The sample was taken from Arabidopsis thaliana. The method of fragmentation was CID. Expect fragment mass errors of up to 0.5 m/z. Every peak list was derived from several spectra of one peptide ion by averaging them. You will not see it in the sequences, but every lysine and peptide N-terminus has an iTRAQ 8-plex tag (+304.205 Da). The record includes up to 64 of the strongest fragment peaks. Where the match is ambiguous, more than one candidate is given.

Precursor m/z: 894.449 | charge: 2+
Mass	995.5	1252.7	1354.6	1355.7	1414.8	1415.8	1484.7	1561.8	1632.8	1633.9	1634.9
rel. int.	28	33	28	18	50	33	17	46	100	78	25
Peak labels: 995.5 y8 | 1354.6 y12 | 1414.8 b10 | 1561.8 b11 | 1632.8 b12 | 1355.7 y12 isotope | 1415.8 b10 isotope | 1633.9 b12 isotope
Candidate peptides: {"EGSTNPTFLYFAH": "90%"}
Bond coverage: 5 of 12 | Protein's organism: Arabidopsis thaliana | Stretches of unproven order: G2-N5, P6-Y10